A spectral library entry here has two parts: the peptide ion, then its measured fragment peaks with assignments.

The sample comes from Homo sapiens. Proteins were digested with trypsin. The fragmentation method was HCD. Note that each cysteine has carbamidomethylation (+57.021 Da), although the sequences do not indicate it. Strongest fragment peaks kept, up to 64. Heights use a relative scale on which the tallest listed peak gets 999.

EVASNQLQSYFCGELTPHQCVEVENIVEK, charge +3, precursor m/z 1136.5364
x 1682.813 | I 198,
x 1580.763 | I 999 | ion y13,
x 1391.631 | I 278,
x 1390.158 | I 330 | ion y23^2,
x 1346.645 | I 265 | ion y11,
x 1333.604 | I 224 | ion y22^2,
x 1325.109 | I 486 | ion y22-NH3^2,
x 1270.084 | I 978,
x 1269.608 | I 583 | ion y21^2,
x 1226.076 | I 393 | ion y20^2,
x 1219.586 | I 208,
x 1218.603 | I 338 | ion y10,
x 1144.539 | I 762 | ion y19^2,
x 1071.500 | I 433,
x 990.981 | I 287 | ion y17^2,
x 841.912 | I 189,
x 841.397 | I 282,
x 830.461 | I 283 | ion y7,
x 790.893 | I 888 | ion y13^2,
x 742.369 | I 768 | ion b7,
x 731.390 | I 379 | ion y6,
x 725.345 | I 375 | ion b7-NH3,
x 724.363 | I 477 | ion b7-H2O,
x 707.336 | I 188,
x 629.290 | I 222 | ion b6,
x 612.271 | I 429 | ion b6-NH3,
x 611.278 | I 779 | ion b6-H2O,
x 602.348 | I 308 | ion y5,
x 594.256 | I 215,
x 497.237 | I 200,
x 488.306 | I 199 | ion y4,
x 483.217 | I 215 | ion b5-H2O,
x 443.224 | I 205 | ion internal-SNQL,
x 401.177 | I 312 | ion internal-ASNQ,
x 375.223 | I 526 | ion y3,
x 369.177 | I 248 | ion b4-H2O,
x 347.101 | I 204 | ion internal-CGE,
x 330.140 | I 261 | ion internal-SNQ,
x 325.187 | I 243,
x 313.113 | I 195,
x 300.154 | I 386 | ion b3,
x 290.145 | I 199,
x 282.145 | I 406 | ion b3-H2O,
x 276.154 | I 428 | ion y2,
x 258.145 | I 386 | ion y2-H2O,
x 247.111 | I 174,
x 243.109 | I 384 | ion internal-NQ,
x 235.118 | I 219 | ion internal-PH,
x 229.118 | I 576 | ion b2,
x 211.107 | I 216 | ion b2-H2O,
x 204.086 | I 417,
x 202.082 | I 240 | ion internal-SN,
x 201.123 | I 957 | ion a2,
x 183.113 | I 233,
x 175.119 | I 186,
x 171.113 | I 185 | ion internal-VA,
x 168.065 | I 205,
x 147.112 | I 315 | ion y1,
x 138.055 | I 463,
x 136.076 | I 212 | ion immonium Y,
x 129.102 | I 292 | ion y1-H2O,
x 126.055 | I 190,
x 120.081 | I 232 | ion immonium F,
x 101.071 | I 216 | ion immonium Q
Confidence in the match: 0.99

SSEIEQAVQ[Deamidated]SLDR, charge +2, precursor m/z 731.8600
x 1159.586 | I 330 | ion y10,
x 1121.536 | I 96,
x 1118.607 | I 94,
x 1089.540 | I 131,
x 1046.511 | I 999 | ion y9,
x 1040.477 | I 89,
x 1031.555 | I 88,
x 1029.505 | I 116 | ion y9-NH3,
x 972.564 | I 95,
x 971.544 | I 271,
x 921.432 | I 103,
x 918.448 | I 91,
x 917.471 | I 608 | ion y8,
x 900.449 | I 237 | ion y8-NH3,
x 884.514 | I 116,
x 875.447 | I 133,
x 789.408 | I 512 | ion y7,
x 788.452 | I 120,
x 779.356 | I 102,
x 771.435 | I 878,
x 718.370 | I 695 | ion y6,
x 714.409 | I 96,
x 689.393 | I 142,
x 666.645 | I 231,
x 621.240 | I 94,
x 620.306 | I 87,
x 619.310 | I 264 | ion y5,
x 576.303 | I 101,
x 490.265 | I 369 | ion y4,
x 478.522 | I 275,
x 477.239 | I 268,
x 473.235 | I 97 | ion y4-NH3,
x 417.196 | I 107 | ion b4,
x 366.358 | I 128,
x 358.163 | I 115,
x 304.115 | I 364 | ion b3,
x 288.201 | I 96,
x 286.103 | I 594 | ion b3-H2O,
x 274.187 | I 263,
x 260.196 | I 93,
x 258.108 | I 138,
x 243.134 | I 287,
x 240.134 | I 123,
x 233.165 | I 106,
x 229.119 | I 275,
x 217.081 | I 96,
x 215.139 | I 249,
x 211.145 | I 92,
x 201.123 | I 653,
x 199.071 | I 91,
x 197.129 | I 95,
x 187.072 | I 132,
x 183.113 | I 95,
x 175.120 | I 498 | ion y1,
x 175.072 | I 100 | ion b2,
x 173.129 | I 480,
x 166.611 | I 105,
x 159.077 | I 86,
x 157.062 | I 270 | ion b2-H2O,
x 147.113 | I 394,
x 136.076 | I 493,
x 130.087 | I 289,
x 129.102 | I 435,
x 120.081 | I 496
Confidence in the match: 0.99